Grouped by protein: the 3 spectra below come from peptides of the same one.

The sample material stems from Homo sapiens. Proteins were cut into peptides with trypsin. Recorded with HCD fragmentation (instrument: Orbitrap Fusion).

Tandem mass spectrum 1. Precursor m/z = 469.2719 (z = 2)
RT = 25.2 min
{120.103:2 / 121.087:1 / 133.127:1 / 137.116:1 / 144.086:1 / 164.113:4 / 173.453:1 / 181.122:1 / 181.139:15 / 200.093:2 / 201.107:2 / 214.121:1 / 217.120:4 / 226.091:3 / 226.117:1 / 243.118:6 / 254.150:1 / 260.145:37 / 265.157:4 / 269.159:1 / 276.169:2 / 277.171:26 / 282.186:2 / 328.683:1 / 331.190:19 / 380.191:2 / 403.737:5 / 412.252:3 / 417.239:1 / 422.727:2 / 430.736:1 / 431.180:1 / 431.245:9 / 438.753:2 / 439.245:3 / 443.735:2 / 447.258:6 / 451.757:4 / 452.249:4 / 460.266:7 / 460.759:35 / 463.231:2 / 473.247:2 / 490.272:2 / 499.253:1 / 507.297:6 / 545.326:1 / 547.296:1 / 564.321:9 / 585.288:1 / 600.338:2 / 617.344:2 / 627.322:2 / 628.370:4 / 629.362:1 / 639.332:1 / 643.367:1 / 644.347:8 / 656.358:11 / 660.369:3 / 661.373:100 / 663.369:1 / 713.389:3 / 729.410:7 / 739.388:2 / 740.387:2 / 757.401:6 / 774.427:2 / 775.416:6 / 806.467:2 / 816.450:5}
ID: NR(+6.02)PGPQTR(+6.02)
Confidence: 99%
Matched peaks: {"y1": 181.139, "y2": 282.186, "y4": 507.297, "y4²⁺": 254.150, "y5": 564.321, "y6": 661.373, "y6²⁺": 331.190, "y7²⁺": 412.252, "b2": 277.171, "b4": 431.245, "b6": 656.358, "b6²⁺": 328.683, "b7": 757.401, "y1-NH3": 164.113, "y2-NH3": 265.157, "y4-NH3": 490.272, "y5-NH3": 547.296, "y6-H2O": 643.367, "y6-NH3": 644.347, "y7-NH3": 806.467, "y7-NH3²⁺": 403.737, "b2-NH3": 260.145, "b6-NH3": 639.332, "b7-H2O": 739.388, "b7-NH3": 740.387, "a7": 729.410, "parent-H2O²⁺": 460.266, "parent-NH3²⁺": 460.759, "int. PQ": 226.117, "int. PGPQ": 380.191}

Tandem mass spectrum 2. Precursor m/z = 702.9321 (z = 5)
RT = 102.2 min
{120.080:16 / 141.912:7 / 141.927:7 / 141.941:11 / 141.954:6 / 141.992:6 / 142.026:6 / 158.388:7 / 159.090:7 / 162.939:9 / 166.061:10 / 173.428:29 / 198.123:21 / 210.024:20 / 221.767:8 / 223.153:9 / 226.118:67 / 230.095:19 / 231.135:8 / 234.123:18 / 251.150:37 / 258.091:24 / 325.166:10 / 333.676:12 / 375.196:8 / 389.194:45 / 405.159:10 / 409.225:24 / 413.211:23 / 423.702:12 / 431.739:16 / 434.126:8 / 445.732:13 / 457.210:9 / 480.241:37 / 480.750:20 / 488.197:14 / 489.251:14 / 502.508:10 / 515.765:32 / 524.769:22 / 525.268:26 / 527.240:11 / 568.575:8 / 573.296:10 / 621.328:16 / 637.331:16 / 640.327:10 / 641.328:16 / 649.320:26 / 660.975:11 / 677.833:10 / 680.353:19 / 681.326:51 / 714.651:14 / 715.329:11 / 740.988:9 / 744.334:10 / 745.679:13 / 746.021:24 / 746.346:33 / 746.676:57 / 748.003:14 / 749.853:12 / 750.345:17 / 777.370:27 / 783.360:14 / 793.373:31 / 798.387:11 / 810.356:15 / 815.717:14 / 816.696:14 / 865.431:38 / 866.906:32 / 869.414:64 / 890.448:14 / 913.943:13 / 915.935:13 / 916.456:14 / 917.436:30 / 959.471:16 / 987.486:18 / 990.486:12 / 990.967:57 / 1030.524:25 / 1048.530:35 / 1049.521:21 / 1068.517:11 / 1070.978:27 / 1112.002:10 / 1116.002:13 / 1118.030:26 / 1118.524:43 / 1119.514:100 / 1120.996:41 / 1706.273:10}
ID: LHNFHQLSAPQPC(+57.02)FTFSHPNR(+10.01)DPMIDNNR(+10.01)
Confidence: 99%
Matched peaks: {"y3": 413.211, "y5": 641.328, "y7": 869.414, "y11²⁺": 681.326, "y12²⁺": 749.853, "y13²⁺": 793.373, "y14²⁺": 866.906, "y15²⁺": 917.436, "y16²⁺": 990.967, "y16³⁺": 660.975, "y17²⁺": 1070.978, "y18²⁺": 1119.514, "y18³⁺": 746.676, "b2": 251.150, "b5": 649.320, "b5²⁺": 325.166, "b6": 777.370, "b6²⁺": 389.194, "b7": 890.448, "b7²⁺": 445.732, "b8²⁺": 489.251, "b9": 1048.530, "b9²⁺": 524.769, "b10²⁺": 573.296, "b11²⁺": 637.331, "b8-H2O": 959.471, "b8-H2O²⁺": 480.241, "b9-H2O": 1030.524, "b9-H2O²⁺": 515.765, "a2": 223.153, "a5": 621.328, "int. PQ-CO": 198.123, "int. PQ": 226.118, "int. PC(+57.02)-CO": 230.095, "int. PC(+57.02)": 258.091, "int. PC(+57.02)F": 405.159, "int. DPMI": 457.210, "imm(F)": 120.080, "b9²⁺ 13C": 525.268}

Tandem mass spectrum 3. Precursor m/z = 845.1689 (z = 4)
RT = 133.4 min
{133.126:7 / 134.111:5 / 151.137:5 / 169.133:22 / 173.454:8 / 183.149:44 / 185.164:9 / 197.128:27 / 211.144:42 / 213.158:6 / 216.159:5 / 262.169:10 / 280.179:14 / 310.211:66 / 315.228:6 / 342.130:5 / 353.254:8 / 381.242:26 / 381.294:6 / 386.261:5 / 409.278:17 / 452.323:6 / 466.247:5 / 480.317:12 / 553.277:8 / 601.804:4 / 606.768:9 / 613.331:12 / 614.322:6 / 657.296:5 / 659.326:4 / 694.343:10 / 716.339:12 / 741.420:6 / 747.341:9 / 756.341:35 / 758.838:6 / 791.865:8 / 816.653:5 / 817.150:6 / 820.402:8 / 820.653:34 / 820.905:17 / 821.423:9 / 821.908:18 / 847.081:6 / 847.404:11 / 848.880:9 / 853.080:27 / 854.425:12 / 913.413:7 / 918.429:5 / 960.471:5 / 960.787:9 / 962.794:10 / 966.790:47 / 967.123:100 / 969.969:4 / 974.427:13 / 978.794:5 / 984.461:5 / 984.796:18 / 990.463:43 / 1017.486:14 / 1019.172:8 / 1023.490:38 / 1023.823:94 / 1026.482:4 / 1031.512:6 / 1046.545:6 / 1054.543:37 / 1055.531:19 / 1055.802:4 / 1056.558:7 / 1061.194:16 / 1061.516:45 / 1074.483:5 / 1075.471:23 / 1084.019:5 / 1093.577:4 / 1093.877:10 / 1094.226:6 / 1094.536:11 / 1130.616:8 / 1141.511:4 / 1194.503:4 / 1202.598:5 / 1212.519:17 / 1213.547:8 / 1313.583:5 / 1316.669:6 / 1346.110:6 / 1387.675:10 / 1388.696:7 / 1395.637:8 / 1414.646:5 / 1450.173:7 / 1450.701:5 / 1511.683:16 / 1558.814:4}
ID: VPLVAPEDLR(+6.02)DDIIENAPTTHTEEYSGEEK(+4.03)
Confidence: 99%
Matched peaks: {"y1": 151.137, "y2": 280.179, "y4": 466.247, "y5": 553.277, "y6": 716.339, "y8": 974.427, "y9": 1075.471, "y10": 1212.519, "y10²⁺": 606.768, "y11": 1313.583, "y11²⁺": 657.296, "y12": 1414.646, "y13": 1511.683, "y13²⁺": 756.341, "y14²⁺": 791.865, "y15²⁺": 848.880, "y16²⁺": 913.413, "y18²⁺": 1026.482, "y19²⁺": 1084.019, "y20²⁺": 1141.511, "y22³⁺": 853.080, "y25³⁺": 966.790, "y26³⁺": 990.463, "y27³⁺": 1023.490, "y28³⁺": 1061.194, "y29⁴⁺": 820.402, "b2": 197.128, "b3": 310.211, "b4": 409.278, "b5": 480.317, "y1-H2O": 133.126, "y1-NH3": 134.111, "y2-H2O": 262.169, "y10-H2O": 1194.503, "y13-H2O²⁺": 747.341, "y18-H2O²⁺": 1017.486, "a2": 169.133, "a5": 452.323, "int. PED": 342.130, "y25³⁺ 13C": 967.123, "y27³⁺ 13C": 1023.823}

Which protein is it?
Protein arginine N-methyltransferase 5 (PRMT5, O14744).

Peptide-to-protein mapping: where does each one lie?
NRPGPQTR (61-68), VPLVAPEDLRDDIIENAPTTHTEEYSGEEK (155-184), LHNFHQLSAPQPCFTFSHPNRDPMIDNNR (506-534).

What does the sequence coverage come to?
The coverage comes to 67 of 637 residues, or 11%.